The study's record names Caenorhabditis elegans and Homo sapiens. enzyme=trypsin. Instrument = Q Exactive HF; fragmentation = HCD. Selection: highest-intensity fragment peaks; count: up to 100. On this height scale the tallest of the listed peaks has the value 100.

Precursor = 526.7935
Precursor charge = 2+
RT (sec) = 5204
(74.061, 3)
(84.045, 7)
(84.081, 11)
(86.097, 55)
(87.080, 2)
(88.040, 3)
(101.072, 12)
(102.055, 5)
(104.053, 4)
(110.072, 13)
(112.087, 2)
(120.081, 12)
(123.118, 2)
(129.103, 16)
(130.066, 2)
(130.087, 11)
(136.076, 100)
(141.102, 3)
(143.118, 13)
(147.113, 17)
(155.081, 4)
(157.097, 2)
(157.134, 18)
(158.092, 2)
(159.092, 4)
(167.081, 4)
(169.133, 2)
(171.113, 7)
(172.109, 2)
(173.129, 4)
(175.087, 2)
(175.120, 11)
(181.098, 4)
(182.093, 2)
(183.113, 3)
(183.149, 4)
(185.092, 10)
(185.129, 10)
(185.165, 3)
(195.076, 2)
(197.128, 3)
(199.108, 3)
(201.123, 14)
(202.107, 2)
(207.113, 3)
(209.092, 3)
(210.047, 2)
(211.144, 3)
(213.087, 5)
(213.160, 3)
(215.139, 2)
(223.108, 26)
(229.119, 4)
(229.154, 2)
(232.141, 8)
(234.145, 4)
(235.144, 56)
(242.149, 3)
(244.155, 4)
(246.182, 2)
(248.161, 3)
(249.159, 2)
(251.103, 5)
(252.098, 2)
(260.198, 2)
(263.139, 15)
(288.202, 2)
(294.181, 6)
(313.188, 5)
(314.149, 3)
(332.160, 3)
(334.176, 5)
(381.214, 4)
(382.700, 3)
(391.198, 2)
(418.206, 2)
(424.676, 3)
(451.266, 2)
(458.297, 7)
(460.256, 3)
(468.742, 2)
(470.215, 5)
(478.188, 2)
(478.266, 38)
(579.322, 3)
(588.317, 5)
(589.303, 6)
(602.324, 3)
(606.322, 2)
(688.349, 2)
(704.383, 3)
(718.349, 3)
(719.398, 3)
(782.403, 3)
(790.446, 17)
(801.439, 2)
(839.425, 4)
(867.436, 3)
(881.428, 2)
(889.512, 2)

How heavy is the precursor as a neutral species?
Take the m/z, subtract 1.00728, multiply what remains by 2, and you get 1051.572 Da.

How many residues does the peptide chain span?
The peptide is 9 residues long.

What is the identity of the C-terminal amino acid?
K (lysine).

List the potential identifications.
YVALQPSFK (0.99)

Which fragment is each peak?
| m/z | ion |
|---|---|
| 147.113 | y1 +K |
| 294.181 | y2 +F |
| 381.214 | y3 +S |
| 478.266 | y4 +P |
| 606.322 | y5 +Q |
| 790.446 | y7 +AL |
| 889.512 | y8 +V |
| 263.139 | b2 +YV |
| 334.176 | b3 +A |
| 129.103 | y1-18 |
| 130.087 | y1-17 |
| 460.256 | y4-18 |
| 588.317 | y5-18 |
| 589.303 | y5-17 |
| 235.144 | a2 |
| 143.118 | internal VA-28 |
| 157.097 | internal PS-28 |
| 157.134 | internal AL-28 |
| 167.081 | internal PS-18 |
| 171.113 | internal VA |
| 185.092 | internal PS |
| 185.129 | internal AL |
| 242.149 | internal LQ |
| 313.188 | internal ALQ |
| 314.149 | internal PSF-18 |
| 332.160 | internal PSF |
| 84.045 | imm(Q-17) |
| 84.081 | imm(K-17) |
| 86.097 | imm(L/I) |
| 101.072 | imm(Q) |
| 120.081 | imm(F) |
| 136.076 | imm(Y) |

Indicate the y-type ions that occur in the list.
y1, y2, y3, y4, y5, y7 and y8.

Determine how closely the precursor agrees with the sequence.
Calculated m/z 526.7924 implies an error of +2.1 ppm.

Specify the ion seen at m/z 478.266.
The peak at m/z 478.266 belongs to y4, i.e. the last 4 residues (PSFK), charge 1+.